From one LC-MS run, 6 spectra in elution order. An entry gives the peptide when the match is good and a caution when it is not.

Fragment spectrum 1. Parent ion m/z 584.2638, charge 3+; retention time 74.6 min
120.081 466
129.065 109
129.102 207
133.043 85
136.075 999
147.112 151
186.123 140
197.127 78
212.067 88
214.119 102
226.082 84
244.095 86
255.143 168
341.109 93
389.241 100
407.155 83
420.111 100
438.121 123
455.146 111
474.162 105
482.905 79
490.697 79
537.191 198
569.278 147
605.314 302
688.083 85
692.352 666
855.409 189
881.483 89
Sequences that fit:
1. D[-18.0106]NENVVNEYSSELEK 80%
2. DNE[-18.0106]NVVNEYSSELEK 5%
Peak annotations, assuming the first:
120.081 466 ?
129.065 109 ?
129.102 207 y1-H2O
133.043 85 ?
136.075 999 Imm-Y
147.112 151 y1
186.123 140 int NV-CO
197.127 78 ?
212.067 88 b2
214.119 102 int NV
226.082 84 ?
244.095 86 ?
255.143 168 ?
341.109 93 b3
389.241 100 y3
407.155 83 int NEY
420.111 100 ?
438.121 123 b4-NH3
455.146 111 b4
474.162 105 ?
482.905 79 ?
490.697 79 ?
537.191 198 b5-NH3
569.278 147 ?
605.314 302 y5
688.083 85 ?
692.352 666 y6
855.409 189 y7
881.483 89 ?

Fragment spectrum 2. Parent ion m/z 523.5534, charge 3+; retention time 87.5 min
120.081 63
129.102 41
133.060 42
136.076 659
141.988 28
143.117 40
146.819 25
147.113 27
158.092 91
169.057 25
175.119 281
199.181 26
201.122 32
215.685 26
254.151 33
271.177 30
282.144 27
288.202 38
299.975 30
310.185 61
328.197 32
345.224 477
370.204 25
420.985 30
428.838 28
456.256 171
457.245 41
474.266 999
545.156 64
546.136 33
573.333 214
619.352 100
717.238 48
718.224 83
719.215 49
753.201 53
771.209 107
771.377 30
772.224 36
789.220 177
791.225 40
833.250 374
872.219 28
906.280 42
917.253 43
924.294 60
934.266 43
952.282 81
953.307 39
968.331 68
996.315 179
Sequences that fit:
1. DQGTYEDYVEGLR with an aluminium ion in place of three protons (+23.958 Da); the site is not settled 90%
Peak annotations:
120.081 63 ?
129.102 41 ?
133.060 42 ?
136.076 659 Imm-Y
141.988 28 ?
143.117 40 ?
146.819 25 ?
147.113 27 ?
158.092 91 y1-NH3
169.057 25 ?
175.119 281 y1
199.181 26 ?
201.122 32 ?
215.685 26 ?
254.151 33 ?
271.177 30 y2-NH3
282.144 27 ?
288.202 38 y2
299.975 30 ?
310.185 61 ?
328.197 32 y3-NH3
345.224 477 y3
370.204 25 ?
420.985 30 ?
428.838 28 ?
456.256 171 y4-H2O
457.245 41 y4-NH3
474.266 999 y4
545.156 64 ?
546.136 33 ?
573.333 214 y5
619.352 100 ?
717.238 48 ?
718.224 83 b6
719.215 49 ?
753.201 53 ?
771.209 107 ?
771.377 30 ?
772.224 36 ?
789.220 177 ?
791.225 40 ?
833.250 374 b7
872.219 28 ?
906.280 42 ?
917.253 43 ?
924.294 60 ?
934.266 43 ?
952.282 81 ?
953.307 39 ?
968.331 68 ?
996.315 179 b8

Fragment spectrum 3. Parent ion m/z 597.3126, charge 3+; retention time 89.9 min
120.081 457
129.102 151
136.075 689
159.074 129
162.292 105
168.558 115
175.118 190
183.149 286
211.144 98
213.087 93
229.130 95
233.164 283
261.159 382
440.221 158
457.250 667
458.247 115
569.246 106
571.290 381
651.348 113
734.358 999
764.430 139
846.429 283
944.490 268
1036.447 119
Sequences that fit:
1. LFLQTDQPIYNPGQR 90%
Elemental formula: C81H124N22O24
Calculated monoisotopic mass: 1788.9159 Da
Precursor error: +0.0 ppm
Bond coverage: 6 of 14
Peak annotations:
120.081 457 Imm-F
129.102 151 ?
136.075 689 Imm-Y
159.074 129 ?
162.292 105 ?
168.558 115 ?
175.118 190 y1
183.149 286 int PI-CO
211.144 98 int PI
213.087 93 ?
229.130 95 y4++
233.164 283 a2
261.159 382 b2
440.221 158 y4-NH3
457.250 667 y4
458.247 115 ?
569.246 106 ?
571.290 381 y5
651.348 113 ?
734.358 999 y6
764.430 139 ?
846.429 283 b7
944.490 268 y8
1036.447 119 ?

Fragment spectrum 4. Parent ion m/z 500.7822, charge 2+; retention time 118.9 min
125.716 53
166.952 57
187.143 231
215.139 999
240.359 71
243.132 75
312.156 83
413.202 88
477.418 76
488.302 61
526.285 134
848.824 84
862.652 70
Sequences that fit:
1. TIESILEPV 60%
2. something unlisted 40%
Peak annotations:
125.716 53 ?
166.952 57 ?
187.143 231 a2
215.139 999 b2
240.359 71 ?
243.132 75 int IE
312.156 83 ?
413.202 88 b4-H2O
477.418 76 ?
488.302 61 ?
526.285 134 b5-H2O
848.824 84 ?
862.652 70 ?

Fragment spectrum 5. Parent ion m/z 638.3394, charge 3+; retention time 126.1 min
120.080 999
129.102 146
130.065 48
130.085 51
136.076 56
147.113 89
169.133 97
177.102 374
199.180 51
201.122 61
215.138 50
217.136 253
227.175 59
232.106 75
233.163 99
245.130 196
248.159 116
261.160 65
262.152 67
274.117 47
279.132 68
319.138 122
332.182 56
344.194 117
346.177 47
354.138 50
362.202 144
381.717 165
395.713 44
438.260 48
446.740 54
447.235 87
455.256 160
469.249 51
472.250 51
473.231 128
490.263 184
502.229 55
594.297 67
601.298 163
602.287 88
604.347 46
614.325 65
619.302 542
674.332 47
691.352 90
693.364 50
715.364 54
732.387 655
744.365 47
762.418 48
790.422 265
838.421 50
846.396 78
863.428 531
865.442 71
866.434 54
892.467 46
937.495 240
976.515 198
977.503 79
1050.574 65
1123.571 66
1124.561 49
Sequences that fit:
1. [+57.0215]-FNKPFVFLMIEQNTK 65%
2. something unlisted 35%
Peak annotations:
120.080 999 Imm-F
129.102 146 y1-H2O
130.065 48 ?
130.085 51 y1-NH3
136.076 56 ?
147.113 89 y1
169.133 97 ?
177.102 374 a1
199.180 51 ?
201.122 61 ?
215.138 50 ?
217.136 253 int LM-CO
227.175 59 ?
232.106 75 ?
233.163 99 int FL-CO
245.130 196 int LM
248.159 116 y2
261.160 65 int FL
262.152 67 ?
274.117 47 ?
279.132 68 ?
319.138 122 b2
332.182 56 ?
344.194 117 y3-H2O
346.177 47 b5++
354.138 50 ?
362.202 144 y3
381.717 165 ?
395.713 44 b6++
438.260 48 ?
446.740 54 ?
447.235 87 b3
455.256 160 ?
469.249 51 b7++
472.250 51 y4-H2O
473.231 128 y4-NH3
490.263 184 y4
502.229 55 int MIEQ
594.297 67 ?
601.298 163 y5-H2O
602.287 88 y5-NH3
604.347 46 int PFVFL
614.325 65 ?
619.302 542 y5
674.332 47 b5-NH3
691.352 90 b5
693.364 50 ?
715.364 54 y6-NH3
732.387 655 y6
744.365 47 ?
762.418 48 ?
790.422 265 b6
838.421 50 ?
846.396 78 y7-NH3
863.428 531 y7
865.442 71 ?
866.434 54 ?
892.467 46 ?
937.495 240 b7
976.515 198 y8
977.503 79 ?
1050.574 65 b8
1123.571 66 y9
1124.561 49 ?

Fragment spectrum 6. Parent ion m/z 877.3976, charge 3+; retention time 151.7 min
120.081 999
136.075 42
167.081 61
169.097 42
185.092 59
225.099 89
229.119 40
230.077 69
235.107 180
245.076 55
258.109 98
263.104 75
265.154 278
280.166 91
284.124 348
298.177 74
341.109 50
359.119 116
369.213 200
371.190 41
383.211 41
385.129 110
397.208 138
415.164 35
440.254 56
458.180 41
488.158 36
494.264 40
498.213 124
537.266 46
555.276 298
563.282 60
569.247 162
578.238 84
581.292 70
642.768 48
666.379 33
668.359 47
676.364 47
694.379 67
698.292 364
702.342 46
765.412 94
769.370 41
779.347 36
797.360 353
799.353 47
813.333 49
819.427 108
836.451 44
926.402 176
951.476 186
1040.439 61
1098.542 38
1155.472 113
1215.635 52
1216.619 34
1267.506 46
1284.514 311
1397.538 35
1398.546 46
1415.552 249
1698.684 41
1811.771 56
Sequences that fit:
1. SHC[+57.0215]IAEVENDEMPADLPSLAADFV 99%
Elemental formula: C112H172N28O41S2
Calculated monoisotopic mass: 2629.1676 Da
Precursor error: +1.3 ppm
Bond coverage: 14 of 23
Peak annotations:
120.081 999 Imm-F
136.075 42 ?
167.081 61 int PS-H2O
169.097 42 int PA
185.092 59 int PS
225.099 89 b2
229.119 40 int EV
230.077 69 int ND
235.107 180 int DF-CO
245.076 55 int DE
258.109 98 int AAD
263.104 75 int DF
265.154 278 y2
280.166 91 int LPS-H2O
284.124 348 int PAD
298.177 74 int LPS
341.109 50 int END-H2O
359.119 116 int END
369.213 200 int PSLA
371.190 41 int LAAD
383.211 41 ?
385.129 110 b3
397.208 138 int PADL
415.164 35 int MPAD
440.254 56 ?
458.180 41 ?
488.158 36 int ENDE
494.264 40 int PADLP
498.213 124 b4
537.266 46 ?
555.276 298 int PSLAAD
563.282 60 ?
569.247 162 b5
578.238 84 b10++
581.292 70 int PADLPS
642.768 48 b11++
666.379 33 ?
668.359 47 ?
676.364 47 ?
694.379 67 ?
698.292 364 b6
702.342 46 ?
765.412 94 ?
769.370 41 a7
779.347 36 b7-H2O
797.360 353 b7
799.353 47 ?
813.333 49 ?
819.427 108 y8
836.451 44 ?
926.402 176 b8
951.476 186 ?
1040.439 61 b9
1098.542 38 ?
1155.472 113 b10
1215.635 52 y12
1216.619 34 ?
1267.506 46 b11-NH3
1284.514 311 b11
1397.538 35 b12-H2O
1398.546 46 b12-NH3
1415.552 249 b12
1698.684 41 b15
1811.771 56 b16

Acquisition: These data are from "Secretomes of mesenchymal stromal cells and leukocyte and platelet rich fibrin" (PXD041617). The sample under study is from Homo sapiens. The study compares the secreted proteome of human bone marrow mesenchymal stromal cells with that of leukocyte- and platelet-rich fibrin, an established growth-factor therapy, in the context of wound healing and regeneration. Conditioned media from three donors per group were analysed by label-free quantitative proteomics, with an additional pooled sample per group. Sample conditions: material: L-PRF conditioned medium; extract: conditioned medium, 3 kDa ultrafiltration. Digested with trypsin. MS2 spectra: HCD, acquired on LTQ Orbitrap Elite.